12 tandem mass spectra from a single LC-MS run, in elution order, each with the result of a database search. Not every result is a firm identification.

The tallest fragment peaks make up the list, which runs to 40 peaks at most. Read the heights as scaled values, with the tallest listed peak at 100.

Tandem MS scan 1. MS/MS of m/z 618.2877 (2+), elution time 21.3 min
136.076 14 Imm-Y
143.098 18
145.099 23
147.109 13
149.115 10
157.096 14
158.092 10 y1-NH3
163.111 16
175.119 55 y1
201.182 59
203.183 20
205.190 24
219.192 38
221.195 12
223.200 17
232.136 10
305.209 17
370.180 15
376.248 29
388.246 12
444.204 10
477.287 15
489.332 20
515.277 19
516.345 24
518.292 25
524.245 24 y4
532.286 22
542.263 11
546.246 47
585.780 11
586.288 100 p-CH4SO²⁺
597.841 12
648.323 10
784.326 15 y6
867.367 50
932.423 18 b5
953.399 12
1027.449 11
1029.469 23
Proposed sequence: [+304.2054]-M[+15.9949]MEYGER (70%)

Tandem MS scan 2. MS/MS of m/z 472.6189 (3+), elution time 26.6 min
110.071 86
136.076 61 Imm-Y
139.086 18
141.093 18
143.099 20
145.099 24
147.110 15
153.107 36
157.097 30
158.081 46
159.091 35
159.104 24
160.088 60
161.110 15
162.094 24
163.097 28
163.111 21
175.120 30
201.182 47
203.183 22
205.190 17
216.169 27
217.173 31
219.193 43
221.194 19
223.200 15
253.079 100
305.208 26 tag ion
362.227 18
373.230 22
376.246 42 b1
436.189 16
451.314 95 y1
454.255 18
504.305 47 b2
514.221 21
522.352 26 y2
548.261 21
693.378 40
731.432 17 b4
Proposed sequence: [+304.2054]-AQLNYAK[+304.2054] (85%)
Theoretical neutral mass: 1414.8394 Da
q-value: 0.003

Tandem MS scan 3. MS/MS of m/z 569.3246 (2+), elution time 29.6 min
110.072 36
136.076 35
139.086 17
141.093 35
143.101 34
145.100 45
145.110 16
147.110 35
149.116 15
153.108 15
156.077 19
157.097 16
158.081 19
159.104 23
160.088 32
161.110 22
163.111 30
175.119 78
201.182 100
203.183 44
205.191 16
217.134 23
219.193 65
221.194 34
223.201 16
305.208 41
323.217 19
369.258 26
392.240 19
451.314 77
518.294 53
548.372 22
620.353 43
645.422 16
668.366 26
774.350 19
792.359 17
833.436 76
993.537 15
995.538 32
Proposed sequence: unknown

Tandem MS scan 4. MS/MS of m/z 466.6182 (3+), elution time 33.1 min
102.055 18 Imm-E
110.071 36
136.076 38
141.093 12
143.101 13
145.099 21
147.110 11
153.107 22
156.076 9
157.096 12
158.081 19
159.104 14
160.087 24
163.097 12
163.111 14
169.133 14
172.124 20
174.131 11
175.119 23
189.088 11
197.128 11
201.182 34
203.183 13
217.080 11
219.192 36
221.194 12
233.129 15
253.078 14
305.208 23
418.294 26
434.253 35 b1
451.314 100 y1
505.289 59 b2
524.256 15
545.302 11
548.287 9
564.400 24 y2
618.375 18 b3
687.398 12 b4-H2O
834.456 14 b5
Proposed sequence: [+304.2054]-EAISELK[+304.2054] (80%)

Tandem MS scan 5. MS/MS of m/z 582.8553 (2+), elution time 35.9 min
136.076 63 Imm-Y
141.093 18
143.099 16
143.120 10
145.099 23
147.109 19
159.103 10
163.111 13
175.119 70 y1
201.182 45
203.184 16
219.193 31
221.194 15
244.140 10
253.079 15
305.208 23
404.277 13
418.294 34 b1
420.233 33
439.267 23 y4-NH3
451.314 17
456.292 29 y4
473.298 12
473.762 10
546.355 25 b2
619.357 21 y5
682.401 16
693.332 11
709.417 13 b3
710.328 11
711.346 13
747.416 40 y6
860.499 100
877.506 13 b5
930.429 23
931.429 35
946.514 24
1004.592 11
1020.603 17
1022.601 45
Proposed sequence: [+304.2054]-LQYPALR (75%)

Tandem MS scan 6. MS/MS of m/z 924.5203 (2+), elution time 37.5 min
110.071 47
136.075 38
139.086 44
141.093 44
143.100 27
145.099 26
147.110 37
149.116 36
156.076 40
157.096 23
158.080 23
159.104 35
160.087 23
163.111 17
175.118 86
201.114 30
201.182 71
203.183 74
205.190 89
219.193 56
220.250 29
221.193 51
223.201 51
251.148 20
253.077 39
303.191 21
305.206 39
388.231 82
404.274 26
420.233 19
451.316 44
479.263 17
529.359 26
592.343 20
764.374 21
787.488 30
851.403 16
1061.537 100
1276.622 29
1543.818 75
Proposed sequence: unknown

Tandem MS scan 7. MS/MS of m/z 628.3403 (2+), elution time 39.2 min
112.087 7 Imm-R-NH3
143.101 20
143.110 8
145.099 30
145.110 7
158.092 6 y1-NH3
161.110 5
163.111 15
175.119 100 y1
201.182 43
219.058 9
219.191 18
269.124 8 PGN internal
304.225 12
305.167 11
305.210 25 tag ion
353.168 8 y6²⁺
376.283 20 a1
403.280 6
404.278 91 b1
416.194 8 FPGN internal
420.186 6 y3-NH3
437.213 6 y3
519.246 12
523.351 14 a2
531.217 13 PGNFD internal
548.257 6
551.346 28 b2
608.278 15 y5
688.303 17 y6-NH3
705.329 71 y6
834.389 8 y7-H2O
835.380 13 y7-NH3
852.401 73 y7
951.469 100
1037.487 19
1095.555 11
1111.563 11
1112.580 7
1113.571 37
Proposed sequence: [+304.2054]-VFPGNFDR (80%)

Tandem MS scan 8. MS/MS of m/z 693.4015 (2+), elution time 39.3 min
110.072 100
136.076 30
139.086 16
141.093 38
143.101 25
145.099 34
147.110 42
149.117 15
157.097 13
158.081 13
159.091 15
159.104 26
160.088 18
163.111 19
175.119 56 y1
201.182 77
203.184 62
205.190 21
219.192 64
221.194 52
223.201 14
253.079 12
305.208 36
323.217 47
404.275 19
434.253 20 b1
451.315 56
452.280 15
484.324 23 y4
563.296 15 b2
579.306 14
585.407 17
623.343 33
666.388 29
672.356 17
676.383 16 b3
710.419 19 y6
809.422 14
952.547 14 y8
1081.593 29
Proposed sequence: [+304.2054]-EELPEIPVR (70%)

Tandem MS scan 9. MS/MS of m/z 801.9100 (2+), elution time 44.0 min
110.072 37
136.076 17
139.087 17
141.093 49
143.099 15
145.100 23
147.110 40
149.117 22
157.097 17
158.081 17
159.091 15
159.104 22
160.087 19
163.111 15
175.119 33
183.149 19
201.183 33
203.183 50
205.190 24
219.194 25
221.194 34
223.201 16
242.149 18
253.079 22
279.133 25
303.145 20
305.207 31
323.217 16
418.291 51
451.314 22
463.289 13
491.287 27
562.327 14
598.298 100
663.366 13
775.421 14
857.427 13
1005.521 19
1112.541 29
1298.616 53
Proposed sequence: unknown

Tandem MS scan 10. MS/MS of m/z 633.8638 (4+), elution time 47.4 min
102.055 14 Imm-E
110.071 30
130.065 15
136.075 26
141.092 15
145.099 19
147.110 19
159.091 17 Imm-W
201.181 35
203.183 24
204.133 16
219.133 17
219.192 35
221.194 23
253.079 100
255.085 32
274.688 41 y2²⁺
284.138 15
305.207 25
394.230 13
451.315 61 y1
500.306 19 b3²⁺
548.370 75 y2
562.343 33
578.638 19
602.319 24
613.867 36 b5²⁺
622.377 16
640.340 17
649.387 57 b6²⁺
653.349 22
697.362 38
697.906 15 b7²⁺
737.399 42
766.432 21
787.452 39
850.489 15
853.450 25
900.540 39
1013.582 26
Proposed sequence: [+304.2054]-K[+304.2054]FDLNAPWEQFPK[+304.2054] (90%)
Theoretical neutral mass: 2531.4305 Da
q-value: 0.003

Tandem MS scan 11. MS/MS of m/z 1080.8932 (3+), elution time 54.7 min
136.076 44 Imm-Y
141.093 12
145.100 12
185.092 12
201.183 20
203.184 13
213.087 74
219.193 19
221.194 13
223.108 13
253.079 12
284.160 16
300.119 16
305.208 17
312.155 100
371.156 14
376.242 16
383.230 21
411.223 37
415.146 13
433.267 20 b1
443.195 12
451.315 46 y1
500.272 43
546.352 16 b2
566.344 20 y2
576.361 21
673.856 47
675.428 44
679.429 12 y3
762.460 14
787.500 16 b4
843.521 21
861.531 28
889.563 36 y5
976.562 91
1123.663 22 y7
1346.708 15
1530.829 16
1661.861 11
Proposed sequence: [+304.2054]-QIQIEDGDTGYSYETIFSPLIDK[+304.2054] (90%)
Theoretical neutral mass: 3239.6699 Da
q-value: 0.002

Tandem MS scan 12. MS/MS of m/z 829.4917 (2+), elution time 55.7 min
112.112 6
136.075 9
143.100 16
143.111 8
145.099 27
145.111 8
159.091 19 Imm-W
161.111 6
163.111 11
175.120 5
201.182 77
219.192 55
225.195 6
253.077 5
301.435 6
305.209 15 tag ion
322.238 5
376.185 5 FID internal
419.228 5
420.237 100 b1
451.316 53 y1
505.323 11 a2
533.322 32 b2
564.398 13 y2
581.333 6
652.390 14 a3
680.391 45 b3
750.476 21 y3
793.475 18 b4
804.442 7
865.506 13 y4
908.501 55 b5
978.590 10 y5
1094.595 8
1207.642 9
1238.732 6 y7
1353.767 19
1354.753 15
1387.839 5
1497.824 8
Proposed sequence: [+304.2054]-DLFIDWLK[+304.2054] (95%)
Theoretical neutral mass: 1656.9701 Da
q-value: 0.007

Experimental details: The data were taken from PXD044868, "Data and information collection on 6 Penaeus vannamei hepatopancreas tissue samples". The origin of the sample is Penaeus vannamei. The sample: material: hepatopancreas; treatment: white spot syndrome virus infection; time: 12 h post infection. Enzyme: trypsin. For these measurements the instrument was Q Exactive HF.